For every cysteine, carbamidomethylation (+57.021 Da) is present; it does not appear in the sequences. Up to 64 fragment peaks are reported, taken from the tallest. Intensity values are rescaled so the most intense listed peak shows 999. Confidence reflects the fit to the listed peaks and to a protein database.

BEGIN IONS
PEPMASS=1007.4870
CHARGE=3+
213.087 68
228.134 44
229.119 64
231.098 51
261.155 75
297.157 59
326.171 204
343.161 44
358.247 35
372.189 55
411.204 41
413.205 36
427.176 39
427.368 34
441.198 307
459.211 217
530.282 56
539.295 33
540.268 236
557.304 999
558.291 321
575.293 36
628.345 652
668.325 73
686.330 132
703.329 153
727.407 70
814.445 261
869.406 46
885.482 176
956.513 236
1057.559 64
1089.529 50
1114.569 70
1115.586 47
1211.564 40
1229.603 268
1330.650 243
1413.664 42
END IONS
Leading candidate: ETIDVQPLDTFETTTTNGTAASVAPAQNK (prob. 90%)
Formula: C128H206N34O50
Calculated monoisotopic mass: 3019.4622 Da
Mass error: -7.6 ppm
Share of listed intensity explained: 80%
Cleavages seen: 12 of 28
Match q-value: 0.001
Order taken from the database: E1-T2, I3-D4, V5-Q6, P7-N17, P25-Q27, N28-K29
Annotated peaks: 213.087: b2-H2O, 228.134: internal VQ, 229.119: internal ID, 231.098: b2, 261.155: y2, 297.157: internal PAQ, 326.171: b3-H2O, 343.161: internal DVQ, 372.189: y3-NH3, 441.198: b4-H2O, 459.211: b4, 540.268: b5-H2O, 557.304: y5, 628.345: y6, 668.325: b6-H2O, 686.330: b6, 703.329: internal PLDTFE, 727.407: y7, 814.445: y8, 885.482: y9, 956.513: y10, 1057.559: y11, 1114.569: y12, 1330.650: y26-NH3^2

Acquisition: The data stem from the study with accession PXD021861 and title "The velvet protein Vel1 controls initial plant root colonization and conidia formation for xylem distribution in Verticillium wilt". The analysed material came from Verticillium dahliae JR2. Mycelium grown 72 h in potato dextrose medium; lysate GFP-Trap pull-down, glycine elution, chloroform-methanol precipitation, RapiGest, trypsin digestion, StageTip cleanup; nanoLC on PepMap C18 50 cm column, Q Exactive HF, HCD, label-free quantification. Recorded for this sample: strain: JR2; material: mycelium; medium: potato dextrose medium; time: 72 h growth; extract: GFP-Trap affinity pull-down. The protease here was trypsin. Measured on Q Exactive HF. Fragment peaks have been charge-reduced to 1+ wherever their charge could be determined.